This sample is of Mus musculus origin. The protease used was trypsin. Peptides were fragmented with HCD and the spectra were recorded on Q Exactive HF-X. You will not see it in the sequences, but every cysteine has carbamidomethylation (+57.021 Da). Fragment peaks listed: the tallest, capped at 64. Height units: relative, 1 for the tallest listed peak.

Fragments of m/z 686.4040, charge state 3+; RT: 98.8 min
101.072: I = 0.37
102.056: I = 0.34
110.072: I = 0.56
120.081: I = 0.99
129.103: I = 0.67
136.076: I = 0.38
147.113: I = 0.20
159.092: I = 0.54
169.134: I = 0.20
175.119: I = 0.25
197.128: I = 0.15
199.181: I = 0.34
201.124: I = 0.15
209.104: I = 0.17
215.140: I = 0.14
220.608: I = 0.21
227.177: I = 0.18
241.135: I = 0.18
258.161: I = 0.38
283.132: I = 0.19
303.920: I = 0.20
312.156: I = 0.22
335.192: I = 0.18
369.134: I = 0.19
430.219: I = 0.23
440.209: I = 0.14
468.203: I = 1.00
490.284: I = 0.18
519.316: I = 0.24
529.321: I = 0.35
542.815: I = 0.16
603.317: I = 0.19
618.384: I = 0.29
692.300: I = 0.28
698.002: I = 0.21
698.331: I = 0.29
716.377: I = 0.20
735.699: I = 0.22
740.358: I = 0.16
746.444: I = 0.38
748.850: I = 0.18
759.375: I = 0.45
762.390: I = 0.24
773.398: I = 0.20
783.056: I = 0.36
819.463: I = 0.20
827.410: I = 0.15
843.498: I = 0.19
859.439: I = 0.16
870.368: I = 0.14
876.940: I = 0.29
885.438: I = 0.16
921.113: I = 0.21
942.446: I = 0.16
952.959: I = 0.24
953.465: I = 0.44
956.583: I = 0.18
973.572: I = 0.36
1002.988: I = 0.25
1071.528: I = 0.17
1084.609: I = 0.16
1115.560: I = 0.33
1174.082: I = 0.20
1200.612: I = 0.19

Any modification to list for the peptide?
None.

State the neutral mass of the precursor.
In daltons, 2056.190, from (m/z − 1.00728) × 3.

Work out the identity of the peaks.
m/z 129.103: b2²⁺
m/z 746.444: y7
m/z 101.072: immonium Q
m/z 973.572: y9
m/z 618.384: y6
m/z 519.316: y5
m/z 147.113: y1
m/z 843.498: b8
m/z 335.192: y3
m/z 956.583: b9
m/z 1084.609: y10-NH3

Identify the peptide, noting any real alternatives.
KKSALLDSIQNLQVALTSK - confident